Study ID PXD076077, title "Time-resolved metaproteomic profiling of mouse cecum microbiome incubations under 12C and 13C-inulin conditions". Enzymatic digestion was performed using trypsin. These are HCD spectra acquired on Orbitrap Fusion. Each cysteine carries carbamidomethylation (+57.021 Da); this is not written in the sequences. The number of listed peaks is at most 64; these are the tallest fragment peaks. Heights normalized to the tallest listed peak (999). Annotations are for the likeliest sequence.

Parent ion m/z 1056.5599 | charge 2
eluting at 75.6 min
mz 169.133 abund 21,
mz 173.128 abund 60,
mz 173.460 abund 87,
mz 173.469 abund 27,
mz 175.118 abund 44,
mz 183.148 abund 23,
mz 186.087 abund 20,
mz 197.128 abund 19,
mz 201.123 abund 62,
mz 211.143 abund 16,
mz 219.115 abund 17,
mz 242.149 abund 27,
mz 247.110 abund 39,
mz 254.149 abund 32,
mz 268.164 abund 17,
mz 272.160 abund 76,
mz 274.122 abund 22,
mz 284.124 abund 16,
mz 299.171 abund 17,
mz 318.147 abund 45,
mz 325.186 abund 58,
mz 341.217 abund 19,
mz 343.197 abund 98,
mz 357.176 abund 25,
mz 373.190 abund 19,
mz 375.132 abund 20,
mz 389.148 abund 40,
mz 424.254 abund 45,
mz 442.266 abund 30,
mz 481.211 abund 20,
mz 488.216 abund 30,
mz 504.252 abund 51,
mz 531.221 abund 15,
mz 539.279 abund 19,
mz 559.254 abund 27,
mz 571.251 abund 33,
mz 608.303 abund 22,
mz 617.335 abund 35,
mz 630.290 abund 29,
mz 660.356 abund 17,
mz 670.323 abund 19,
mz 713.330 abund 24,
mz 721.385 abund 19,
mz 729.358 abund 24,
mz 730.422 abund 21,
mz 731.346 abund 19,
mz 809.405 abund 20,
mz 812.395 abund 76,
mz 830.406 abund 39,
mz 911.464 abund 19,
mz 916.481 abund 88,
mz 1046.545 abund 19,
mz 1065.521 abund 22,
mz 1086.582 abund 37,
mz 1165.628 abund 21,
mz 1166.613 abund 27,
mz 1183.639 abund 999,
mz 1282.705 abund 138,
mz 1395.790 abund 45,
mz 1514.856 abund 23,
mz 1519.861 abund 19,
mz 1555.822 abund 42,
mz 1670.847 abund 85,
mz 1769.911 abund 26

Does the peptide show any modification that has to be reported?
No reportable modification.

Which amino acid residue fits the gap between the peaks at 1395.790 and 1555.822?
Delta = 160.032; match: cysteine (C) with carbamidomethylation (residue mass 160.031).

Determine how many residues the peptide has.
It contains 21 residues.

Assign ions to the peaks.
- 175.118: y1+
- 504.252: y5+
- 617.335: y6+
- 730.422: y7+
- 916.481: y9+
- 1086.582: y11+
- 1183.639: y12+
- 1282.705: y13+
- 1395.790: y14+
- 1555.822: y15+
- 1670.847: y16+
- 1769.911: y17+
- 201.123: b2+
- 272.160: b3+
- 343.197: b4+
- 442.266: b5+
- 830.406: b8+
- 1165.628: y12-H2O+
- 1166.613: y12-NH3+
- 254.149: b3-H2O+
- 325.186: b4-H2O+
- 424.254: b5-H2O+
- 539.279: b6-H2O+
- 812.395: b8-H2O+
- 911.464: b9-H2O+
- 173.128: a2+
- 169.133: VP-CO internal
- 197.128: VP internal
- 242.149: VAA internal
- 268.164: PGI internal
- 274.122: CL internal
- 341.217: VAAV internal
- 357.176: AAVD internal
- 373.190: CLV internal
- 375.132: VDC internal
- 389.148: DCL internal
- 488.216: VDCL internal

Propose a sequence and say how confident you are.
#1 TVAAVDCLVPGIGEIIGGSQR (confident, 99%)

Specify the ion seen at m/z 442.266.
m/z 442.266 = b5+; the first 5 residues (TVAAV), charge 1+.

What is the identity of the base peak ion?
The identity of the m/z 1183.639 peak is y12+: the last 12 residues (PGIGEIIGGSQR), charge 1+.

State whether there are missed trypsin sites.
No.